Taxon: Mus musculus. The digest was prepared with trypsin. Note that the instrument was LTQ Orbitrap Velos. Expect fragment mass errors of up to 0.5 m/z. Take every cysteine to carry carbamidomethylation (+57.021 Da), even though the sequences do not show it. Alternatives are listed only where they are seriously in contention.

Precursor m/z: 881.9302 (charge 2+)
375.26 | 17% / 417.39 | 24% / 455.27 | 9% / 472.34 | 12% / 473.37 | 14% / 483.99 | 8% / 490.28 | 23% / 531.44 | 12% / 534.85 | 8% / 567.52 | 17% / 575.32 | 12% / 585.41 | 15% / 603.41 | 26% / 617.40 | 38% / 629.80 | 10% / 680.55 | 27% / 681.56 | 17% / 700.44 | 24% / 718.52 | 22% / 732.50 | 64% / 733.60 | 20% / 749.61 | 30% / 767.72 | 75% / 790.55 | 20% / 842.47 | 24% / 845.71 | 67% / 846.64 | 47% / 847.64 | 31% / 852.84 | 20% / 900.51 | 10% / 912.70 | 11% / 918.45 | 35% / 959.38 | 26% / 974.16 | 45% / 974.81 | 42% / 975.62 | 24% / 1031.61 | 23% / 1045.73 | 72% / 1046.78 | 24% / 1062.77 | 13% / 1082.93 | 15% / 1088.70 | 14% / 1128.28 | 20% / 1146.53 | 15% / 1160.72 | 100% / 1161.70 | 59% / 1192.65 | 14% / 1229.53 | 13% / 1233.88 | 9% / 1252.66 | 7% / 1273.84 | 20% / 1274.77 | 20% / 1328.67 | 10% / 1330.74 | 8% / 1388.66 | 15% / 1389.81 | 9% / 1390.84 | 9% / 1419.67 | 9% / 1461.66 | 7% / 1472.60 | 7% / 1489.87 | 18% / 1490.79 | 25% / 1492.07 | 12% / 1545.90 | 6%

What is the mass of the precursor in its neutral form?
M = (m/z − 1.00728) × 2 = 1761.846 Da.

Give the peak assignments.
417.39  y_4
617.40  y_6 +SL
732.50  y_7 +D
845.71  y_8 +I
974.81  y_9 +E
1045.73  y_10 +A
1160.72  y_11 +D
1273.84  y_12 +L
1388.66  y_13 +D
1489.87  y_14 +T
375.26  b_3 +CLT
490.28  b_4 +D
603.41  b_5 +L
718.52  b_6 +D
918.45  b_8 +AE
1031.61  b_9 +I
1146.53  b_10 +D
1545.90  b_14
1472.60  y_14-NH3
472.34  b_4-H2O
585.41  b_5-H2O
700.44  b_6-H2O
900.51  b_8-H2O
1328.67  b_12-H2O
575.32  a_5
733.60  y_7 13C
975.62  y_9 13C
1046.78  y_10 13C
1161.70  y_11 13C
1274.77  y_12 13C
1389.81  y_13 13C

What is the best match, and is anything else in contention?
{"CLTDLDAEIDSLAQAK": "almost certain"}

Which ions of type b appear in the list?
b3, b4, b5, b6, b8, b9, b10 and b14.

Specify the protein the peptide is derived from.
Tektin-2 (Tekt2, Q922G7), residues 81 to 96.

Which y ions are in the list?
y4, y6, y7, y8, y9, y10, y11, y12, y13 and y14.